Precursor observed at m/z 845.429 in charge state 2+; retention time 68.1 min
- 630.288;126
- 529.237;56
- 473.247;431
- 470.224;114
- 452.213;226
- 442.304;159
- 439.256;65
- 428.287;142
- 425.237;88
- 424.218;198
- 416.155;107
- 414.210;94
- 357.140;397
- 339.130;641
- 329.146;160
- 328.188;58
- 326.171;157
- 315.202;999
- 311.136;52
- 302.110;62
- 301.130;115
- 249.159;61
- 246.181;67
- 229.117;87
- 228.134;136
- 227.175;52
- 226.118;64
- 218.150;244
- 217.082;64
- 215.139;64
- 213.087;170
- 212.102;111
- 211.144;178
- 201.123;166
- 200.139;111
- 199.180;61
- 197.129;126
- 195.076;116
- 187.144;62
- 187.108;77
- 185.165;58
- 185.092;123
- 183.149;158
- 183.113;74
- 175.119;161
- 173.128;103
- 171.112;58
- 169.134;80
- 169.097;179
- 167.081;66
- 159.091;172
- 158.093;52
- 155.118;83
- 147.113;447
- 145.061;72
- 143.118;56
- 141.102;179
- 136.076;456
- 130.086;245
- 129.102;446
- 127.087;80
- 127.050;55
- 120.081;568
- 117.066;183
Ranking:
  [Gln->pyro-Glu]-QTGSLYTDWNLLPAK (confidence 99%)
Mods: cyclisation to pyroglutamate on the N-terminus
Share of listed intensity explained: 67%
Stretches of unproven order: Q1-T2, G3-S4, Y6-L11
Peak assignments: GS-CO internal 117.066; GS-H2O internal 127.050; y1-H2O+ 129.102; y1-NH3+ 130.086; immonium Y 136.076; PA-CO internal 141.102; GS internal 145.061; y1+ 147.113; immonium W 159.091; PA internal 169.097; LP-CO internal 183.149; a2+ 185.092; b2-H2O+ 195.076; LL-CO internal 199.180; y2-H2O+ 200.139; y2-NH3+ 201.123; LP internal 211.144; b2+ 213.087; TD internal 217.082; y2+ 218.150; LL internal 227.175; NL internal 228.134; WN internal 301.130; y3+ 315.202; a4+ 329.146; b4-H2O+ 339.130; b4+ 357.140; WNL internal 414.210; DWN internal 416.155; y4+ 428.287; b5-H2O+ 452.213; b5+ 470.224; DWNL internal 529.237

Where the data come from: Proteins were digested with trypsin. Tandem mass spectra were obtained by HCD.